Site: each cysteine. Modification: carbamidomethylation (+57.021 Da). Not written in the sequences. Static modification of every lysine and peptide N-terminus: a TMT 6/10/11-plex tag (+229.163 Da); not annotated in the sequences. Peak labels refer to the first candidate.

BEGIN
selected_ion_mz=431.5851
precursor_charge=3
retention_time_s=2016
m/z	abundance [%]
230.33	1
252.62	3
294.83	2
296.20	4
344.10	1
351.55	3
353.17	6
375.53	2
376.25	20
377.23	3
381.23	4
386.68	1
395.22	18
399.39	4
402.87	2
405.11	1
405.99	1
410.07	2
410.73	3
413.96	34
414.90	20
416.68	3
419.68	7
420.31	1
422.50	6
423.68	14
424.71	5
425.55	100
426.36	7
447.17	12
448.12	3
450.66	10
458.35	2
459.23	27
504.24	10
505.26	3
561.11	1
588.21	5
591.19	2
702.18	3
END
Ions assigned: y1 +K at 376.25, y2 +A at 447.17, y3 +G at 504.24, y3^2+ at 252.62, y4^2+ +S at 296.20, y5^2+ +N at 353.17, b3 +NLM at 588.21, b4 +N at 702.18, b5^2+ +S at 395.22, b6^2+ +G at 423.68, b7^2+ +A at 459.23, b7-18^2+ or b7-17^2+ at 450.66, parent-18^3+ at 425.55, y1 isotope at 377.23, y2 isotope at 448.12, y3 isotope at 505.26
Best hit: NLMNSGAK
Confidence: 99%
Theoretical neutral mass: 1291.7324 Da
Explained intensity: 67%
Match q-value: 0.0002
Source protein: Unconventional myosin-Va (Myo5a, Q99104)
Organism: Mus musculus
Measured neutral mass: 1291.733 Da

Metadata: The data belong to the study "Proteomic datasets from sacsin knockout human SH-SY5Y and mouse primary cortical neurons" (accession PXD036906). Sample from Mus musculus. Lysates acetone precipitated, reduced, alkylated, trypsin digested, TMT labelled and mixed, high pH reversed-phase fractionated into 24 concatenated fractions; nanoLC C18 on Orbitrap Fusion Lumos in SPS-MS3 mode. Peptides were produced with trypsin as the protease. Spectra were acquired by CID fragmentation. Fragment m/z values are accurate only to about 0.5.